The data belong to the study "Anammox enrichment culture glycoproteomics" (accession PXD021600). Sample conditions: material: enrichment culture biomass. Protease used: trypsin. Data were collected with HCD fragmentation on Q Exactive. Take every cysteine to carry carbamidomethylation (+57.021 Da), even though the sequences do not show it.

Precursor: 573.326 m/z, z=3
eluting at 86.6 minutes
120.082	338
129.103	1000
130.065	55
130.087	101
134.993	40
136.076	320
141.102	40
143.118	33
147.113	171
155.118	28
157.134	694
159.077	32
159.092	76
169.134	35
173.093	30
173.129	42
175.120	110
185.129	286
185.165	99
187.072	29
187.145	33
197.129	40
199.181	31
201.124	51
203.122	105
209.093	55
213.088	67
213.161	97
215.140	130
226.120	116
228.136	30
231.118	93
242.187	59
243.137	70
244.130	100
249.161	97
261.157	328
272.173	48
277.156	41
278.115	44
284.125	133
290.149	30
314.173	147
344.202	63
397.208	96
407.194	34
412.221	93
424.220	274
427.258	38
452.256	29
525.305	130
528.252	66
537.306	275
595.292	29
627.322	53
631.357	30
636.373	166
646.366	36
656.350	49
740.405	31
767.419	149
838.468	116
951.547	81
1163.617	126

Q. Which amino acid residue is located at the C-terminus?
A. K, that is, lysine.

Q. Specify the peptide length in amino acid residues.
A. 15 residues long.

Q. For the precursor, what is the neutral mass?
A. Subtract 1.00728 from the m/z and multiply the result by 3: 1716.956 Da.

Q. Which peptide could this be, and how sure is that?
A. ALEIKPDALMVLYNK 0.99

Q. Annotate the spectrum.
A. 147.113 y1+, 261.157 y2+, 424.220 y3+, 537.306 y4+, 636.373 y5+, 1163.617 y10+, 646.366 y11++, 185.129 b2+, 314.173 b3+, 427.258 b4+, 838.468 b8+, 951.547 b9+, 129.103 y1-H2O+, 130.087 y1-NH3+, 244.130 y2-NH3+, 407.194 y3-NH3+, 157.134 a2+, 159.077 internal-DA-CO, 185.165 internal-VL-CO, 187.072 internal-DA, 203.122 internal-MV-CO, 213.088 internal-PD, 213.161 internal-VL, 215.140 internal-LE-CO, 231.118 internal-MV, 242.187 internal-IK, 243.137 internal-LE, 249.161 internal-LY-CO, 277.156 internal-LY, 278.115 internal-YN, 284.125 internal-PDA, 344.202 internal-LMV, 397.208 internal-PDAL, 412.221 internal-KPDA, 528.252 internal-PDALM, 627.322 internal-PDALMV, 136.076 Y immonium

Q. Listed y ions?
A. y1, y2, y3, y4, y5, y10 and y11.

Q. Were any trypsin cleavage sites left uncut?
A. Zero missed sites.

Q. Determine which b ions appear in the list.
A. b2, b3, b4, b8 and b9.

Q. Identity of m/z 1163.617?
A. The ion observed at m/z 1163.617 is y10+. It represents the last 10 residues (PDALMVLYNK), charge 1+.